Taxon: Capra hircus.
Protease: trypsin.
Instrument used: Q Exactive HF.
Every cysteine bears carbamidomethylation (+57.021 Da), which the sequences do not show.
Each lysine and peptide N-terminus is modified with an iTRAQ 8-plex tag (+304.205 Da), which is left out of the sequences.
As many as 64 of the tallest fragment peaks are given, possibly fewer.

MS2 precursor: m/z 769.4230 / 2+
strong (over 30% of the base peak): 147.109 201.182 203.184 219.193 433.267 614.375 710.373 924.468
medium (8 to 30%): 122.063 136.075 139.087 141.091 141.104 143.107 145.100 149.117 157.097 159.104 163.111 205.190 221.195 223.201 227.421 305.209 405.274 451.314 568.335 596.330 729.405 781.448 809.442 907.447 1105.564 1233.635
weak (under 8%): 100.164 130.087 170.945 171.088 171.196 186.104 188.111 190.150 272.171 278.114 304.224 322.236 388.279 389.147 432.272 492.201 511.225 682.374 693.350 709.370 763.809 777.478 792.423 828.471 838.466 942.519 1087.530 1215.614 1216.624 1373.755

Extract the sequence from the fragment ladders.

The neutral mass calculated from the precursor m/z 769.4230 and charge 2+ is 1536.831 Da.

With water plus a proton (19.018) as the starting point, the y ladder from the C-terminus reads:
y1 451.314: +432.296 = K(+304.21)
y2 614.375: +163.061 = Y
y3 729.405: +115.030 = D
y4 828.471: +99.066 = V
y5 942.519: +114.048 = N
y6 1105.564: +163.045 = Y
Intact peptide (MH+) less the final y ion: 432.27 = Q with the terminal +304.21

In the b series, reading runs from the N-terminus and begins at a proton (1.007):
b1 433.267: +432.260 = Q with the terminal +304.21
b2 596.330: +163.063 = Y
b3 710.373: +114.043 = N
b4 809.442: +99.069 = V
b5 924.468: +115.026 = D
b6 1087.530: +163.062 = Y
From the end of the b ladder to the whole peptide (MH+, less water): 432.30 = K(+304.21)

For the matched peptide, QYNVDYK, the calculated mass is 1536.840 Da.

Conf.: confident
Peak identities:
b1 433.267
b3 710.373
y2 614.375
b5 924.468
y1 451.314
immonium Y 136.075
b2 596.330
whole tag 305.209
a1 405.274
a2 568.335
b4 809.442
y3 729.405
y6 1105.564
a4 781.448
b5-NH3 907.447
YN internal 278.114
a3 682.374
b6 1087.530
y4 828.471
b3-NH3 693.350
b4-NH3 792.423
y5 942.519